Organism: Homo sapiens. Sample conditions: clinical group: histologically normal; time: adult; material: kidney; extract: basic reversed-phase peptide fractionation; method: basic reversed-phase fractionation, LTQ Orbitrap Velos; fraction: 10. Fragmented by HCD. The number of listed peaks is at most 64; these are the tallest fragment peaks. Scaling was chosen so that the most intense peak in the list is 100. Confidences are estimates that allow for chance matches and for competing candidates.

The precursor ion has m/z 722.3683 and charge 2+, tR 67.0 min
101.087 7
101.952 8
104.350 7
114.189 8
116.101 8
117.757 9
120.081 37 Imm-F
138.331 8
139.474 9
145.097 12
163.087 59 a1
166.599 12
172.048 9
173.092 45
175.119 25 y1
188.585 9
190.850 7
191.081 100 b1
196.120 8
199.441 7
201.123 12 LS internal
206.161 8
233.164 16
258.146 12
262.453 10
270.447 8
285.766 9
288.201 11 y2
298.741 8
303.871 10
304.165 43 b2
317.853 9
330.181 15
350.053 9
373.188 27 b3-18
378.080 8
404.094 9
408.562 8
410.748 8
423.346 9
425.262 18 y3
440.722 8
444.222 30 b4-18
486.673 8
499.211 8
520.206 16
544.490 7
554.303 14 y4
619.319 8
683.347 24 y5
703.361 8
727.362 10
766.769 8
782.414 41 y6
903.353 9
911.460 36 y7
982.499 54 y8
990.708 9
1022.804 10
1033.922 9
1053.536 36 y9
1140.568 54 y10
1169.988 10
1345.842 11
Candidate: (carb)-FLSAAEVEEHLR 0.99
Molecular formula: C63H98N18O21; Precursor mass error: +4.6 ppm; Share of listed intensity explained: 57%; Cleavages seen: 11 of 11; Protein match: Ketimine reductase mu-crystallin (CRYM, Q14894)